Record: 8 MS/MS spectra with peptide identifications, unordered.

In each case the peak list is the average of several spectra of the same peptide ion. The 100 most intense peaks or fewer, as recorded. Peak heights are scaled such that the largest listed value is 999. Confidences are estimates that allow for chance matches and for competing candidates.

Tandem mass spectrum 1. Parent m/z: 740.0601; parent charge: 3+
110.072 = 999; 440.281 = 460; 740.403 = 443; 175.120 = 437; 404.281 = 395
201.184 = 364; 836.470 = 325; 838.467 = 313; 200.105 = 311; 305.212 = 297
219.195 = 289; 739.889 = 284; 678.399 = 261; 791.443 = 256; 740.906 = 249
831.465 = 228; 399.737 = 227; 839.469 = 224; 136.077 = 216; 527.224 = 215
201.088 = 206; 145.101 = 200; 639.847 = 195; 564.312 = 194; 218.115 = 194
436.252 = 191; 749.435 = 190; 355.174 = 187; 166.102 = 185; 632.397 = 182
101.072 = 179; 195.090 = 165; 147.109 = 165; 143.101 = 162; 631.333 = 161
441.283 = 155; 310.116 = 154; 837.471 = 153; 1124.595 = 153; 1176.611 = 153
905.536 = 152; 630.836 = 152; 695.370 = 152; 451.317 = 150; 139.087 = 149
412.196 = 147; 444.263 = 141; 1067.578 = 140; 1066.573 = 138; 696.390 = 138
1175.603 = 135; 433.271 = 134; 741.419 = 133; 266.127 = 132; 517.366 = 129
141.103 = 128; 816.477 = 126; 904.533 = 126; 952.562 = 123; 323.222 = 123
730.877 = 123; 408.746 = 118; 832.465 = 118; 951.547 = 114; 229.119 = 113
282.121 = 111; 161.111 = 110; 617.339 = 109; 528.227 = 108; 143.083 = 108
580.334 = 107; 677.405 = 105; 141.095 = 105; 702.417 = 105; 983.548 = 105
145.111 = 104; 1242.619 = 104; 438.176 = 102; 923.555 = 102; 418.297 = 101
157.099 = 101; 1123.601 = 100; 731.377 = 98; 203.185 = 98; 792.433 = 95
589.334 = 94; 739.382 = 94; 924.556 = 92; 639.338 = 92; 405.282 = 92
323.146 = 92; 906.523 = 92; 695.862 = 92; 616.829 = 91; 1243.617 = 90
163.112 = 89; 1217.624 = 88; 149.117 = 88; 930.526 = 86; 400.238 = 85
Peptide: [+304.2054]-VIDTTAAGDSFSAGYLAVR
Match confidence: confident, 99%
Bonds covered: 10 of 18
Peak annotations:
- immonium Y, 136.077
- y1, 175.120
- whole tag, 305.212
- b1, 404.281
- b1 13C, 405.282
- b2, 517.366
- b3, 632.397
- y6, 678.399
- y7, 749.435
- b5-H2O, 816.477
- y8, 836.470
- y8 13C, 837.471
- b6, 905.536
- y9, 983.548
- b10-H2O, 1217.624
- y12, 1242.619
- y12 13C, 1243.617

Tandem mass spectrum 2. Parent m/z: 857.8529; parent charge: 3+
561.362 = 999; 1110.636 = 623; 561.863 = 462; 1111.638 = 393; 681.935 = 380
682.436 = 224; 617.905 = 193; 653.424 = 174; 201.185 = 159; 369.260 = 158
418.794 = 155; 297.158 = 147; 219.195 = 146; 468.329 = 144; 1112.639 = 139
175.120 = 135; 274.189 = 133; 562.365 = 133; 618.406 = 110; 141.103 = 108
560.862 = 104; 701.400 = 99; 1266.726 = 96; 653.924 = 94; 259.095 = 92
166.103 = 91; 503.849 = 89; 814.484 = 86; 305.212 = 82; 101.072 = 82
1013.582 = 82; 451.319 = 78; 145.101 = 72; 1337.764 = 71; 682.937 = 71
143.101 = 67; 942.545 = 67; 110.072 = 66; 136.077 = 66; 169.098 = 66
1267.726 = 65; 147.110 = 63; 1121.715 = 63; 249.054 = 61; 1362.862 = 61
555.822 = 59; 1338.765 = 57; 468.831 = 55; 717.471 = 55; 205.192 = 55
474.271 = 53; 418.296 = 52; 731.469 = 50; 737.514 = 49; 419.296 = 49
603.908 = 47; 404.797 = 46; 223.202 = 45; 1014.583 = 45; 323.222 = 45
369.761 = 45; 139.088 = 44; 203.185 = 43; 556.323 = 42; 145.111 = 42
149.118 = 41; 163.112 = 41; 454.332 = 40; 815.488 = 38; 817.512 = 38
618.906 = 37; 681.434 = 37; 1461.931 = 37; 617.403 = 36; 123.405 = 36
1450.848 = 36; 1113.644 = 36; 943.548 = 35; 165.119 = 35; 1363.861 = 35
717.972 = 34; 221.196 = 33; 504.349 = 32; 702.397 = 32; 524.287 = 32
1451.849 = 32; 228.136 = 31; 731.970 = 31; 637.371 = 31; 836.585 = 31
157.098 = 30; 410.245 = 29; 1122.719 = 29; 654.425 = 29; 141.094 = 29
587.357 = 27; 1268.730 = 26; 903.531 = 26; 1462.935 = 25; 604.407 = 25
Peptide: [+304.2054]-K[+304.2054]VVADIAGVPAQINIAEVR
Match confidence: confident, 99%
Bonds covered: 17 of 18
Peak annotations:
- immonium Q, 101.072
- internal PA-CO, 141.103
- internal GV, 157.098
- internal PA, 169.098
- y1, 175.120
- internal IN, 228.136
- y2, 274.189
- internal PAQ, 297.158
- whole tag, 305.212
- b1^2+, 369.260
- b1^2+ 13C, 369.761
- internal PAQI, 410.245
- b2^2+, 418.794
- b2^2+ 13C, 419.296
- b3^2+, 468.329
- b3^2+ 13C, 468.831
- y4, 474.271
- b4^2+, 503.849
- b4^2+ 13C, 504.349
- internal PAQIN, 524.287
- y10^2+, 555.822
- y10^2+ 13C, 556.323
- b5^2+, 561.362
- b5^2+ 13C, 561.863
- b5^2+ 13C2, 562.365
- y5, 587.357
- b6^2+, 617.905
- b6^2+ 13C, 618.406
- b6^2+ 13C2, 618.906
- internal PAQINI, 637.371
- b7^2+, 653.424
- b7^2+ 13C, 653.924
- b7^2+ 13C2, 654.425
- b8^2+, 681.935
- b8^2+ 13C, 682.436
- b8^2+ 13C2, 682.937
- y6, 701.400
- y6 13C, 702.397
- b9^2+, 731.469
- b9^2+ 13C, 731.970
- b1, 737.514
- y7, 814.484
- y7 13C, 815.488
- b2, 836.585
- y8, 942.545
- y8 13C, 943.548
- y9, 1013.582
- y9 13C, 1014.583
- y10, 1110.636
- y10 13C, 1111.638
- y10 13C2, 1112.639
- y10 13C3, 1113.644
- b5, 1121.715
- b5 13C, 1122.719
- y12, 1266.726
- y12 13C, 1267.726
- y12 13C2, 1268.730
- y13, 1337.764
- y13 13C, 1338.765
- b8, 1362.862
- b8 13C, 1363.861
- y14, 1450.848
- y14 13C, 1451.849
- b9, 1461.931
- b9 13C, 1462.935

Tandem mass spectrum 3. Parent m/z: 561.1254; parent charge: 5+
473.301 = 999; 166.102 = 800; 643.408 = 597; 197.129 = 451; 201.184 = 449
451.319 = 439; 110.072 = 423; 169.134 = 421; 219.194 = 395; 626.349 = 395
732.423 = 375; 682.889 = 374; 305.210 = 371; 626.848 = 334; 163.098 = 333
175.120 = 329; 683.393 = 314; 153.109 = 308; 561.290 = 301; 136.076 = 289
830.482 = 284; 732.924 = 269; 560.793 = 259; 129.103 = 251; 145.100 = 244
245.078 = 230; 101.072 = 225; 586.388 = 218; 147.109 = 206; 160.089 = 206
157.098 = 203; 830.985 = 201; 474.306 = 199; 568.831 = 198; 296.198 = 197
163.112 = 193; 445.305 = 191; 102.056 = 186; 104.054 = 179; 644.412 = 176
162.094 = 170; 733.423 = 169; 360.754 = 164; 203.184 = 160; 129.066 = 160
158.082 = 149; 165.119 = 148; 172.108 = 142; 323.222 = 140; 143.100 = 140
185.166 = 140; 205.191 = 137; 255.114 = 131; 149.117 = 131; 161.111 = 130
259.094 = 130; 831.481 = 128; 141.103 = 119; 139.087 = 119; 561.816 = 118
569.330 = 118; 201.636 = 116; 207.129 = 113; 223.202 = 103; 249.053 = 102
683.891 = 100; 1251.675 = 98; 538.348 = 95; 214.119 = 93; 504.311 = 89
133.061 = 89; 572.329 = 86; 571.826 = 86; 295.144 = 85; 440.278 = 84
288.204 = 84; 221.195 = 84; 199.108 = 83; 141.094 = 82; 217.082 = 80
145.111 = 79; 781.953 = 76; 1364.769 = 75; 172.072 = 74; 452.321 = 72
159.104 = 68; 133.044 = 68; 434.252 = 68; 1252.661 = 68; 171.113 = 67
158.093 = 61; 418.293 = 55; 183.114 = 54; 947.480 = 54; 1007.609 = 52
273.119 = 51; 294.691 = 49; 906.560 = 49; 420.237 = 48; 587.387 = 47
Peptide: [+304.2054]-PAIGVGAGNTPVVIDETADIK[+304.2054]R
Match confidence: confident, 99%
Bonds covered: 13 of 21
Peak annotations:
- immonium E, 102.056
- y1-NH3, 158.093
- y1, 175.120
- internal GVG, 214.119
- internal GNT, 273.119
- internal PVV, 296.198
- whole tag, 305.210
- y3^2+, 360.754
- a2, 445.305
- b2, 473.301
- b2 13C, 474.306
- y6^2+, 504.311
- y7^2+, 568.831
- y7^2+ 13C, 569.330
- b3, 586.388
- b3 13C, 587.387
- y8^2+, 626.349
- y8^2+ 13C, 626.848
- b4, 643.408
- b4 13C, 644.412
- y9^2+, 682.889
- y9^2+ 13C, 683.393
- y9^2+ 13C2, 683.891
- y10^2+, 732.423
- y10^2+ 13C, 732.924
- y10^2+ 13C2, 733.423
- y11^2+, 781.953
- y12^2+, 830.482
- y12^2+ 13C, 830.985
- y12^2+ 13C2, 831.481
- y5, 906.560
- y6, 1007.609
- y8, 1251.675
- y8 13C, 1252.661
- y9, 1364.769

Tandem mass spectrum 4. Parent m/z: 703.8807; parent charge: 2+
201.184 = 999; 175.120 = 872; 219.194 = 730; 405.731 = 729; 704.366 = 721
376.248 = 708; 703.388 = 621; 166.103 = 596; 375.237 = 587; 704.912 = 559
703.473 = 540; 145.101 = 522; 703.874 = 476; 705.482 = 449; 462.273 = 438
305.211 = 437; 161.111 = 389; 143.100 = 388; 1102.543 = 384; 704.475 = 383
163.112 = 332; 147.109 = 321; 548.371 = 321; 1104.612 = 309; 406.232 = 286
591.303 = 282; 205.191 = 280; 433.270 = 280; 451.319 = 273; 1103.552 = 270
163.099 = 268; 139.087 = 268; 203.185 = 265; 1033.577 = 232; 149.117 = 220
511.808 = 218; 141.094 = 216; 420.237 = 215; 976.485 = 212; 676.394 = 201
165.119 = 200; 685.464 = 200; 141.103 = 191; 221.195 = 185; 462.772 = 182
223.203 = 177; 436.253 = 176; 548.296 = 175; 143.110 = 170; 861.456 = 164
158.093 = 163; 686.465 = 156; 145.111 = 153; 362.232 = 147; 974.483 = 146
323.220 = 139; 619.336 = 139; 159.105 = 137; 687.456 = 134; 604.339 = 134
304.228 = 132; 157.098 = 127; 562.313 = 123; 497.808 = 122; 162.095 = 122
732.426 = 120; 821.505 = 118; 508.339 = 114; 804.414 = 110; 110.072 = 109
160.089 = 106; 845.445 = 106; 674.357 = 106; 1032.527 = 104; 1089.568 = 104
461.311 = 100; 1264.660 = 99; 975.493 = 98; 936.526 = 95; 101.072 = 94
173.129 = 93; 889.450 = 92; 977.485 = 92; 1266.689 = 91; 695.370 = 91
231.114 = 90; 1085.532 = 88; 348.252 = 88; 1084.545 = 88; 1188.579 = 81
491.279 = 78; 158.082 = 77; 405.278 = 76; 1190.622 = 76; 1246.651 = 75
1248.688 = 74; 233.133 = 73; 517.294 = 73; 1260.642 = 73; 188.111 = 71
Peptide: [+304.2054]-QEQNIDSLR
Match confidence: confident, 99%
Bonds covered: 5 of 8
Peak annotations:
- immonium Q, 101.072
- y1-NH3, 158.093
- y1, 175.120
- whole tag, 305.211
- y3, 375.237
- a1, 405.278
- b1, 433.270
- b2, 562.313
- precursor-NH3^2+, 695.370
- precursor^2+, 703.874
- precursor^2+ 13C, 704.366
- b4, 804.414
- y7, 845.445
- y8, 974.483
- y8 13C, 975.493
- b6, 1032.527
- b7-NH3, 1102.543
- b7-NH3 13C, 1103.552

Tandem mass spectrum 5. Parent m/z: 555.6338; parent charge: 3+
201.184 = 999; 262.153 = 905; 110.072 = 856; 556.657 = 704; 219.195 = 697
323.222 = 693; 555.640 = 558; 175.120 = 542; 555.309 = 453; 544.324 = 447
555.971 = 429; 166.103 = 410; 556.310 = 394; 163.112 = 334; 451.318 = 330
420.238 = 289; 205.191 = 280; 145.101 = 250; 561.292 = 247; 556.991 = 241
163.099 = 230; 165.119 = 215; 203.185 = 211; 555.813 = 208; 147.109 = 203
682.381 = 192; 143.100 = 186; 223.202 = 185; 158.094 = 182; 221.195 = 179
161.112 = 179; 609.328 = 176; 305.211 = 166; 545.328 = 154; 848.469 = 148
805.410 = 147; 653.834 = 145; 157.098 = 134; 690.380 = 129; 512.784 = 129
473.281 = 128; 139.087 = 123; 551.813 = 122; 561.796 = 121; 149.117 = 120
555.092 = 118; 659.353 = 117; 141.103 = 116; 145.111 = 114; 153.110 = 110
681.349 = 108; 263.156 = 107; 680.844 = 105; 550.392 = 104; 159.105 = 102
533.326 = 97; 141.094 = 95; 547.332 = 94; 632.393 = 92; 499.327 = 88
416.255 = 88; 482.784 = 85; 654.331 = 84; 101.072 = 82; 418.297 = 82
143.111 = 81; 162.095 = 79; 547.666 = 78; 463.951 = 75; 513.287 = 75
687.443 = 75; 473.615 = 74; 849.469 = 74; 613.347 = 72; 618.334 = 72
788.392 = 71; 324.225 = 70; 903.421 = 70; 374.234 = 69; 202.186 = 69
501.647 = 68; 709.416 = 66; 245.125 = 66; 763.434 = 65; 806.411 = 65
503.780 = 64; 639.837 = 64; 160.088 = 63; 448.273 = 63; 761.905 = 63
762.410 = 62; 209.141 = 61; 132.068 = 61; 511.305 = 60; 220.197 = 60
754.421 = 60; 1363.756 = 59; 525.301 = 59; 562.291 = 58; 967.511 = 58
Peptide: [+304.2054]-TSLRDEN[+0.9840]GQAIR
Match confidence: probable, 90%
Bonds covered: 6 of 11
Peak annotations:
- immonium Q, 101.072
- y1-NH3, 158.094
- y1, 175.120
- whole tag, 305.211
- b6^2+, 503.780
- y5, 544.324
- y5 13C, 545.328
- precursor^3+, 555.640
- precursor^3+ 13C, 555.971
- precursor^3+ 13C2, 556.310
- b7^2+, 561.292
- b7^2+ 13C, 561.796
- b7^2+ 13C2, 562.291
- b9^2+, 653.834
- b9^2+ 13C, 654.331
- y6, 659.353
- b10-NH3^2+, 680.844
- b10-NH3^2+ 13C, 681.349
- y7, 788.392
- y8, 903.421

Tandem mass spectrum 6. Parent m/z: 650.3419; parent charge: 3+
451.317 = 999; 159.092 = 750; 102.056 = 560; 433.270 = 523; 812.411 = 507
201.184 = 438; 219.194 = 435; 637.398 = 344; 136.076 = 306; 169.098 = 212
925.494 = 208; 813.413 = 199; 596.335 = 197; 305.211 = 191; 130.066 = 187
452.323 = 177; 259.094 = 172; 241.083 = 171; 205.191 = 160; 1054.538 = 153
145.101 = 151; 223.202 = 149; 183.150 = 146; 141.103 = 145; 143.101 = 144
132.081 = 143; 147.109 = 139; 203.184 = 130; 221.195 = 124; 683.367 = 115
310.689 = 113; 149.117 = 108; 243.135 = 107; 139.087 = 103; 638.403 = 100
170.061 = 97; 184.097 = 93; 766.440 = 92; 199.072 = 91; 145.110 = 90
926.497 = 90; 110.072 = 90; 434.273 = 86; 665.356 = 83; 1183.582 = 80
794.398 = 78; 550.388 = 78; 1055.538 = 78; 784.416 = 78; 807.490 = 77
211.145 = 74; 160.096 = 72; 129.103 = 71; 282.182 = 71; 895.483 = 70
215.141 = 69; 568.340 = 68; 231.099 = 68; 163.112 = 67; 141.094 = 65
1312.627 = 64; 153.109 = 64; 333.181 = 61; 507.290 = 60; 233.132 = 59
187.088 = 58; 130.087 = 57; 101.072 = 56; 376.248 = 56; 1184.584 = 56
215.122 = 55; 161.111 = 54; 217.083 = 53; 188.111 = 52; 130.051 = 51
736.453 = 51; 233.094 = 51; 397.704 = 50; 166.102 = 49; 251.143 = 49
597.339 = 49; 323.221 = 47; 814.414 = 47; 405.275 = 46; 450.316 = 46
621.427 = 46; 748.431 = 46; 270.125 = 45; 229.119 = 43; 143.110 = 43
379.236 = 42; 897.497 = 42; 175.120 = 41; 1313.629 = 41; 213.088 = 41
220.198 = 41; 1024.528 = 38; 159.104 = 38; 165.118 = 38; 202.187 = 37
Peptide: [+304.2054]-QYSELEEEWK[+304.2054]
Match confidence: confident, 99%
Bonds covered: 9 of 9
Peak annotations:
- immonium Q, 101.072
- immonium E, 102.056
- immonium Y, 136.076
- immonium W, 159.092
- immonium W 13C, 160.096
- internal SE-H2O, 199.072
- internal EL-CO, 215.141
- internal SE, 217.083
- internal EE-CO, 231.099
- internal EE-H2O, 241.083
- internal EL, 243.135
- internal EE, 259.094
- whole tag, 305.211
- y2-NH3^2+, 310.689
- a1, 405.275
- b1, 433.270
- b1 13C, 434.273
- y1, 451.317
- y1 13C, 452.323
- a2, 568.340
- b2, 596.335
- b2 13C, 597.339
- y2, 637.398
- y2 13C, 638.403
- b3-H2O, 665.356
- b3, 683.367
- y3-H2O, 748.431
- y3, 766.440
- a4, 784.416
- b4-H2O, 794.398
- b4, 812.411
- b4 13C, 813.413
- b4 13C2, 814.414
- y4, 895.483
- a5, 897.497
- b5, 925.494
- b5 13C, 926.497
- y5, 1024.528
- b6, 1054.538
- b6 13C, 1055.538
- b7, 1183.582
- b7 13C, 1184.584
- b8, 1312.627
- b8 13C, 1313.629

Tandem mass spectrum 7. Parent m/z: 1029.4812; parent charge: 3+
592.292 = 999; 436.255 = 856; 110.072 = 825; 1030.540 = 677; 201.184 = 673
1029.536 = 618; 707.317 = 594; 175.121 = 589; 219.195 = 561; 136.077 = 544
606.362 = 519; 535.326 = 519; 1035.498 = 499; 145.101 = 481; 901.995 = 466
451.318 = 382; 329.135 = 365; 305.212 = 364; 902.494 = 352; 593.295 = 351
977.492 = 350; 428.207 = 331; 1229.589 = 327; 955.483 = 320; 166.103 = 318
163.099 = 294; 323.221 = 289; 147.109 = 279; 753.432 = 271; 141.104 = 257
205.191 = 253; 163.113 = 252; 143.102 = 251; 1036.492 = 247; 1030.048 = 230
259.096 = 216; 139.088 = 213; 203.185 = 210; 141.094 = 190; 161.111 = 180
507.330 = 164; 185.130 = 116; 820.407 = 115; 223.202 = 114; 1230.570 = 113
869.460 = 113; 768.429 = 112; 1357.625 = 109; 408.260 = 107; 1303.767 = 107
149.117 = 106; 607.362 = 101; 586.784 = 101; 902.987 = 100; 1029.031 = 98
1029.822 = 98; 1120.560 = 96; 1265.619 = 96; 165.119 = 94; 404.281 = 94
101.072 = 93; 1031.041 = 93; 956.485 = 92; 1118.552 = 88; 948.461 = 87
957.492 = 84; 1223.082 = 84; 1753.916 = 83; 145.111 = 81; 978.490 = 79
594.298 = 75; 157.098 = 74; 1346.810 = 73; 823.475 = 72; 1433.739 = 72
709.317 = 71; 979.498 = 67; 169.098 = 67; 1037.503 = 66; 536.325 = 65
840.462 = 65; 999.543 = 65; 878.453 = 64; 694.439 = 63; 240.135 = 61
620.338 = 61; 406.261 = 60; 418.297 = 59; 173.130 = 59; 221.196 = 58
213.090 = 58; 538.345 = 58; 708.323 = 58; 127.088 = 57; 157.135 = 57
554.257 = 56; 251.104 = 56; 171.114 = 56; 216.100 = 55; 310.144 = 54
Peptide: [+304.2054]-MVAFSN[+0.9840]YFFDTTQGHSQIN[+0.9840]GC[+57.0215]TVR
Match confidence: confident, 99%
Bonds covered: 17 of 23
Peak annotations:
- immonium Q, 101.072
- immonium H, 110.072
- immonium Y, 136.077
- internal VA, 171.114
- y1, 175.121
- internal SQ, 216.100
- whole tag, 305.212
- a1, 408.260
- b1, 436.255
- a2, 507.330
- b2, 535.326
- b2 13C, 536.325
- y10^2+, 586.784
- y5, 592.292
- y5 13C, 593.295
- y5 13C2, 594.298
- b3, 606.362
- b3 13C, 607.362
- y6, 707.317
- y6 13C, 708.323
- b4, 753.432
- y7, 820.407
- b5, 840.462
- y8, 948.461
- b6, 955.483
- b6 13C, 956.485
- b6 13C2, 957.492
- y9, 1035.498
- y9 13C, 1036.492
- y9 13C2, 1037.503
- b7, 1118.552
- y11, 1229.589
- b8, 1265.619
- y12, 1357.625

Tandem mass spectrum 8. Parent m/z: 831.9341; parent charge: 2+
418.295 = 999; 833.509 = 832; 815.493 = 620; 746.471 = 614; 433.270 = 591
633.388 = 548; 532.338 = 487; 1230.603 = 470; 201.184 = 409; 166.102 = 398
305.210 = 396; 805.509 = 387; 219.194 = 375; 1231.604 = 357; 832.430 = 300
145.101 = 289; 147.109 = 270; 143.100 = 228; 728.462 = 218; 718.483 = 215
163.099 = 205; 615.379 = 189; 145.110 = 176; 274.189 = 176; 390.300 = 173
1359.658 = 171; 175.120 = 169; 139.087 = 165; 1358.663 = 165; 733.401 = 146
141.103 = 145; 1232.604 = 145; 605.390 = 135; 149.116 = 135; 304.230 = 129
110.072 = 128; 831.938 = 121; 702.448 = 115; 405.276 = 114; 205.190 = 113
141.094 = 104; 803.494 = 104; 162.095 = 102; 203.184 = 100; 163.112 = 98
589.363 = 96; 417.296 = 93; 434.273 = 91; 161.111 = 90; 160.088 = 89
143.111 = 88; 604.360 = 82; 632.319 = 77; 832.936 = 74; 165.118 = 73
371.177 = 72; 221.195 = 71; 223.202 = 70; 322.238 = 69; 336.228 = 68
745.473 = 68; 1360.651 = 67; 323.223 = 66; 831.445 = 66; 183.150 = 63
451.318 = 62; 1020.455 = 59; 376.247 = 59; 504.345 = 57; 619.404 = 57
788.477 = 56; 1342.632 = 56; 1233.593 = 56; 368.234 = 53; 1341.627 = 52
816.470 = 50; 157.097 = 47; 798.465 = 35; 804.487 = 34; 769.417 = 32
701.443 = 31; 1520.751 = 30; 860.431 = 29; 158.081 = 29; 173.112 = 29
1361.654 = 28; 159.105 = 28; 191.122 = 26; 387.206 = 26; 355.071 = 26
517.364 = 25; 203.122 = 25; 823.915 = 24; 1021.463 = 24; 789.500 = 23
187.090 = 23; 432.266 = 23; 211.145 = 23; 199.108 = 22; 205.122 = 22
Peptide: [+304.2054]-QPIC[+57.0215]VESC[+57.0215]PLR
Match confidence: probable, 90%
Bonds covered: 5 of 10
Peak annotations:
- y1, 175.120
- whole tag, 305.210
- y3-NH3, 368.234
- a1, 405.276
- b1, 433.270
- b1 13C, 434.273
- y5, 632.319
- precursor^2+, 831.938
- y7, 860.431
- y8, 1020.455
- y8 13C, 1021.463
- y10, 1230.603
- y10 13C, 1231.604
- y10 13C2, 1232.604
- y10 13C3, 1233.593
- b9-NH3, 1358.663
- b9-NH3 13C, 1359.658
- b9-NH3 13C2, 1360.651
- b9-NH3 13C3, 1361.654

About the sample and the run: Organism(s): Escherichia coli. Fragmentation was carried out by HCD.